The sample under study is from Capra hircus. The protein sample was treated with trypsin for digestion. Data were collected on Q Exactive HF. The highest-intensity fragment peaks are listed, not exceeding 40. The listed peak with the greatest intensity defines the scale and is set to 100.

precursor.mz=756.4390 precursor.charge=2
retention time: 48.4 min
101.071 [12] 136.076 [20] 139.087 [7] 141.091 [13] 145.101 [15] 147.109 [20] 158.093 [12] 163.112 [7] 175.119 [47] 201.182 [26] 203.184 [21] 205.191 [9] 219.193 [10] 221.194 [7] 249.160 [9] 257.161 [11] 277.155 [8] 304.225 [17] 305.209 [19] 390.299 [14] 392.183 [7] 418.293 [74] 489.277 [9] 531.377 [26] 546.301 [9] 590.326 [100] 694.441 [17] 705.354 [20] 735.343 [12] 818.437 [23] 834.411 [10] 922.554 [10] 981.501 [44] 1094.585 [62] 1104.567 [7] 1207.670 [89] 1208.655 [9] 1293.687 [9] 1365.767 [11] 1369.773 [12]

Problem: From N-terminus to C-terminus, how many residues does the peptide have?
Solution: 10 residues in total.

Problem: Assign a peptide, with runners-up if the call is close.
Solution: [iTRAQ8plex]-LLYLDTSQVR (99%)

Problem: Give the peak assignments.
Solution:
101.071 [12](Q immonium) 136.076 [20](Y immonium) 139.087 [7](none) 141.091 [13](none) 145.101 [15](none) 147.109 [20](none) 158.093 [12](y1-NH3) 163.112 [7](none) 175.119 [47](y1) 201.182 [26](none) 203.184 [21](none) 205.191 [9](none) 219.193 [10](none) 221.194 [7](none) 249.160 [9](int LY-CO) 257.161 [11](y2-NH3) 277.155 [8](int LY) 304.225 [17](none) 305.209 [19](none) 390.299 [14](a1) 392.183 [7](int YLD) 418.293 [74](b1) 489.277 [9](y4) 531.377 [26](b2) 546.301 [9](none) 590.326 [100](y5) 694.441 [17](b3) 705.354 [20](y6) 735.343 [12](none) 818.437 [23](y7) 834.411 [10](none) 922.554 [10](b5) 981.501 [44](y8) 1094.585 [62](y9) 1104.567 [7](none) 1207.670 [89](none) 1208.655 [9](none) 1293.687 [9](none) 1365.767 [11](none) 1369.773 [12](none)

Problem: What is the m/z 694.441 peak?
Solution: For m/z 694.441, the assignment is b3: the first 3 residues (LLY), charge 1+.

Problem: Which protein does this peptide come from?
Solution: Extended synaptotagmin-1 (A0A8C2N7J3), residues 607 to 616 (shared; other genes: 1).